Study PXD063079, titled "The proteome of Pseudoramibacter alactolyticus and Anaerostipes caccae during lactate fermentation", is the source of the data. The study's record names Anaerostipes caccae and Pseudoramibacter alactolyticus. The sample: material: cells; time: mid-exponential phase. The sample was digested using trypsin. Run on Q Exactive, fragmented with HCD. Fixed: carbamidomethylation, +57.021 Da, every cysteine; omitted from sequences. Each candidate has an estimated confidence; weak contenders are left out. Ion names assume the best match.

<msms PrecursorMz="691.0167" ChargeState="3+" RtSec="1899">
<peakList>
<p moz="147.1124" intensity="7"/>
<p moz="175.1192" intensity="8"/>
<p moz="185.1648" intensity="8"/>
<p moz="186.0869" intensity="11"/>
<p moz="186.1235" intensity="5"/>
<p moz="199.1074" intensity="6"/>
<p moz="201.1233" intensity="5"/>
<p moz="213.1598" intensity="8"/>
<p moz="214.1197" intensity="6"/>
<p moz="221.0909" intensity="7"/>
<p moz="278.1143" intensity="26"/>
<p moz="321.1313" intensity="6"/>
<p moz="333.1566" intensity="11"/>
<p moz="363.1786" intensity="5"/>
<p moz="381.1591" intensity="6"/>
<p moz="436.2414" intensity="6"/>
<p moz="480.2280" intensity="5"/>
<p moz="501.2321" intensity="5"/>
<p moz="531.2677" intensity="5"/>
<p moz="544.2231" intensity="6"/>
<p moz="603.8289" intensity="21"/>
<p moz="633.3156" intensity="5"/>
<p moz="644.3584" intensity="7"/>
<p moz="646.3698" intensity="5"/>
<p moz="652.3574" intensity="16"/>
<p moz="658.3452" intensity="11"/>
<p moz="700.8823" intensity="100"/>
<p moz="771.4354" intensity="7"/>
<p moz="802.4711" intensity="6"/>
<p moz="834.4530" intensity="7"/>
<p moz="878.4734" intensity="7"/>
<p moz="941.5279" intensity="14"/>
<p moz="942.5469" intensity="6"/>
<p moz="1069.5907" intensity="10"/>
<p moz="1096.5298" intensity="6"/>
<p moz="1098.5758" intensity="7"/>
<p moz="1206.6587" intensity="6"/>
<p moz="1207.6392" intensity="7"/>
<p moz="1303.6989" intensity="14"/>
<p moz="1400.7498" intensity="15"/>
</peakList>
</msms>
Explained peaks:
175.1192,y1
185.1648,int VI-28
213.1598,int VI
221.0909,b2
278.1143,b3
363.1786,int PHQ
531.2677,int PPHQA
603.8289,y10^2
646.3698,int PHQAVI
652.3574,y11^2
658.3452,y5
700.8823,y12^2
771.4354,y6
941.5279,y8
1069.5907,y9
1206.6587,y10
1303.6989,y11
1400.7498,y12
Match: YGGMYVPPHQAVIHQFAR [99%]
Modified residues: none
Formula: C96H139N27O23S
Theoretical neutral mass: 2070.0258 Da
Precursor mass error: +1.2 ppm
Explained intensity: 66%
Bonds covered: 10 of 17
Order not fixed by the main ion series: Y1-G2, M4-V6, A11-V12, H14-A17